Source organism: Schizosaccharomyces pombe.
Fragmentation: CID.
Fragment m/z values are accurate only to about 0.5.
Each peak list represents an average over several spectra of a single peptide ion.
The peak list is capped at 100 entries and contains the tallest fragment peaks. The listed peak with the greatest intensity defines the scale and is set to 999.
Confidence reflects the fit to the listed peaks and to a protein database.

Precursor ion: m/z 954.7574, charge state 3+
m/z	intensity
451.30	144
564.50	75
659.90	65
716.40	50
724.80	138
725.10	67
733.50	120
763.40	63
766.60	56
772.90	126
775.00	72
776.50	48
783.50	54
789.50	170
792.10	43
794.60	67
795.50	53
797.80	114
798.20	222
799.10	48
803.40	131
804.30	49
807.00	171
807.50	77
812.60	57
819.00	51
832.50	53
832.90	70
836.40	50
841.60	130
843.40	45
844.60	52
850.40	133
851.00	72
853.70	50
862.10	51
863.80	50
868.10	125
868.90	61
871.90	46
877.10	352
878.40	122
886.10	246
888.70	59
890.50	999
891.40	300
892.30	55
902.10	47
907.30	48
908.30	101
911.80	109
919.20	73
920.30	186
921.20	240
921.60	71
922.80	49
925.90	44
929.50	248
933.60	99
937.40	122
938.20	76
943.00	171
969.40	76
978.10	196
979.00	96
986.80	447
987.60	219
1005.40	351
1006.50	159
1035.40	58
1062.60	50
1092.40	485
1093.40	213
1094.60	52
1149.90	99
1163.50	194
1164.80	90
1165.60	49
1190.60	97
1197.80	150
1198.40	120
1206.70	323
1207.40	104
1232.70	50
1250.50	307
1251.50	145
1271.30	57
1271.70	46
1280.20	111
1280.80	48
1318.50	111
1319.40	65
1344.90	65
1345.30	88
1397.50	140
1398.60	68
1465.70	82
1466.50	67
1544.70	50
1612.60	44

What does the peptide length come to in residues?
Peptide length = 26 residues.

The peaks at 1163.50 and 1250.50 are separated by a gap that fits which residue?
The match is serine (S): gap 87.00, residue mass 87.03.

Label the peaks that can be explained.
y3	451.30
y7	890.50
y10	1163.50
y11	1250.50
y12	1397.50
y13	1544.70
y13^2	772.90
b8	908.30
b12	1190.60
b13	1318.50
b13^2	659.90
b14	1465.70
b14^2	733.50
b15	1612.60
b15^2	807.00
b16^2	850.40
b17^2	886.10
b19^2	986.80
b22^2	1149.90
b23^2	1206.70
b24^2	1280.20
b15-H2O^2	797.80
b17-H2O^2	877.10
b14-NH3^2 or b14-H2O^2	724.80
y17^2 or b18^2	929.50
y18^2 or b19-H2O^2	978.10
y8 or b9	1005.40
y9 or b21^2	1092.40
y7 M+1	891.40
y11 M+1	1251.50
b13 M+1	1319.40
y12 M+1	1398.60
b14 M+1	1466.50

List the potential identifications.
{"TFHFNM[Oxidation]GGPGGAQFFSASDPNDIFER": 0.99}